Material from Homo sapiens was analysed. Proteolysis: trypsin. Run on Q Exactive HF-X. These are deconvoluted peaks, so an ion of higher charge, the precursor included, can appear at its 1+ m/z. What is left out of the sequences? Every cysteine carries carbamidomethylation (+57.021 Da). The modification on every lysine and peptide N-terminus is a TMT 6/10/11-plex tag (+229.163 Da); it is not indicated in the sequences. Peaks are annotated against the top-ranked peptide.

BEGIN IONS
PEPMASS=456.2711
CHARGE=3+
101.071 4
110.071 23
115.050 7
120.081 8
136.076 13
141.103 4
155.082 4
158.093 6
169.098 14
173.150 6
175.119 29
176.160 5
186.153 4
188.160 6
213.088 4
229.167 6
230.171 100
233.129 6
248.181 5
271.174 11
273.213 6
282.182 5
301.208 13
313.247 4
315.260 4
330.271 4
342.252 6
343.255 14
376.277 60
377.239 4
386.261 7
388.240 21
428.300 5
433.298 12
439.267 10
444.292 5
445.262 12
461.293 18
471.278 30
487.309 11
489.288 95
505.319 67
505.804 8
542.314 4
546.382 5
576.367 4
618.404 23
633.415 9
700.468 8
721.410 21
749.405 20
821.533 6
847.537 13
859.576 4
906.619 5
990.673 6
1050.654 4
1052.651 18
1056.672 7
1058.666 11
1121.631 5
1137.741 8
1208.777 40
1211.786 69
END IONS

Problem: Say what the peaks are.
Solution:
  136.076 immonium Y
  230.171 whole tag
  273.213 a1
  301.208 b1
  376.277 y1
  388.240 b2
  461.293 a3
  471.278 b3-H2O
  487.309 y2-H2O
  489.288 b3
  505.319 y2
  618.404 y3
  721.410 a5
  749.405 b5

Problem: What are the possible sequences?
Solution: ASTPYIEK [confident]

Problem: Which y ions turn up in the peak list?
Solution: y1, y2 and y3.